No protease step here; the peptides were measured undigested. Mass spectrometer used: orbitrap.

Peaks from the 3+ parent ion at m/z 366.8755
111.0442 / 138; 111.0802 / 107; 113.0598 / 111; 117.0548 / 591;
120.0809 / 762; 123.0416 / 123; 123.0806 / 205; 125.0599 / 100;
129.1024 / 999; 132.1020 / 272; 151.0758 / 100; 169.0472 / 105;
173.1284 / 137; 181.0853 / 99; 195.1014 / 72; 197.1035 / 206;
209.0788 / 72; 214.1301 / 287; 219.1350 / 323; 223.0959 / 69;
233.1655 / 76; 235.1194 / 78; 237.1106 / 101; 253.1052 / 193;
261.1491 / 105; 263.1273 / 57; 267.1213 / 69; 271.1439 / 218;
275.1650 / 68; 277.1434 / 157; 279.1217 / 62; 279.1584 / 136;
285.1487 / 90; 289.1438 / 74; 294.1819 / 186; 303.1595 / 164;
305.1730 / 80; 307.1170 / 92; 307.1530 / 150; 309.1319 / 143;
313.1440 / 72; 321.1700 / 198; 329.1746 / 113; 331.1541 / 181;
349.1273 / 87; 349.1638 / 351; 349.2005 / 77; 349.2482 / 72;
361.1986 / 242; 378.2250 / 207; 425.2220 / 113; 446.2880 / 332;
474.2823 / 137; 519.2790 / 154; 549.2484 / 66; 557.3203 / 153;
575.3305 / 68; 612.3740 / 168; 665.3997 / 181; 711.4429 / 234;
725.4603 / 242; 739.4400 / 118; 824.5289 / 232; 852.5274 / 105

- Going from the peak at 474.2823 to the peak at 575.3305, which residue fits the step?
  The gap is 101.0482, which matches threonine (T), residue mass 101.0477.

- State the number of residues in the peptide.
  Its length is 9 residues.

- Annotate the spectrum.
  294.1819 y2 +KF, 425.2220 y3 +M, 214.1301 b2 +GR, 361.1986 b3 +F, 474.2823 b4 +I, 575.3305 b5 +T, 197.1035 b2-NH3, 557.3203 b5-H2O, 446.2880 a4, 120.0809 immonium F

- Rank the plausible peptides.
  GRFITVMKF
Est. probability: 99%
Could also be: none

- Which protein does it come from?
  Ribosome biogenesis protein BMS1 homolog (BMS1, Q14692), residues 236 to 244.